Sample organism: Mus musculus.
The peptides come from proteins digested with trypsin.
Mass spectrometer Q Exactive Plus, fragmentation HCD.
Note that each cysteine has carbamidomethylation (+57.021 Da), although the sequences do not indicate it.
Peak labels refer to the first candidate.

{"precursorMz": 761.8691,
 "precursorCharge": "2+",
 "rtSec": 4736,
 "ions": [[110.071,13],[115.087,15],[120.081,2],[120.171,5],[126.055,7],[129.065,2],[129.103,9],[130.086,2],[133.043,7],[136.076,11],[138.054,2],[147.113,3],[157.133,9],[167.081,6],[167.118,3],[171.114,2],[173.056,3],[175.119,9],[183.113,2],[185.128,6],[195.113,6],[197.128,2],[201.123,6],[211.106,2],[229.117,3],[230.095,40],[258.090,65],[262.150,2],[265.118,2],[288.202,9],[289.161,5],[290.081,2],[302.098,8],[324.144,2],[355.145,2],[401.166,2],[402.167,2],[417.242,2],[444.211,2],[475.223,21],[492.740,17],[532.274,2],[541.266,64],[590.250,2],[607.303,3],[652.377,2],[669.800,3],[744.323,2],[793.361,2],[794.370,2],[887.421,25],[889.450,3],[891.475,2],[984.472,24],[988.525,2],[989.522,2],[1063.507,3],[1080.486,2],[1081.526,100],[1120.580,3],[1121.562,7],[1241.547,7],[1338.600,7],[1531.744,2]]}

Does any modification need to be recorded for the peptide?
Nope.

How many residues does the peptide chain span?
Peptide length = 14 residues.

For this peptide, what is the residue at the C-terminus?
Arginine, written R.

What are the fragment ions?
{"y1": 175.119, "y2": 289.161, "y4": 475.223, "y5": 590.250, "y8": 887.421, "y8(2+)": 444.211, "y9": 984.472, "y9(2+)": 492.740, "y10": 1081.526, "y10(2+)": 541.266, "y11": 1241.547, "y12": 1338.600, "y12(2+)": 669.800, "b2": 185.128, "y10-18": 1063.507, "b2-18": 167.118, "a2": 157.133, "internal-DG": 173.056, "internal-SL-18": 183.113, "internal-PP": 195.113, "internal-SL": 201.123, "internal-LD": 229.117, "internal-PC-28": 230.095, "internal-PC": 258.090, "internal-DGE": 302.098, "internal-PCP": 355.145, "internal-PPPSLD": 607.303, "imm. C(cam)": 133.043}

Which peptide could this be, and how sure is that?
ALPCPPPSLDGENR
Conf.: near certain

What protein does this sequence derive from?
Rho guanine nucleotide exchange factor 11 (Arhgef11, Q68FM7), residues 1191 to 1204.

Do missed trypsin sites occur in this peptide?
No site was missed.

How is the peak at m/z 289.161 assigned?
m/z 289.161 is y2: the last 2 residues (NR), charge 1+.

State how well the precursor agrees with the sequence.
The computed m/z is 761.8696; the error is therefore -0.6 ppm.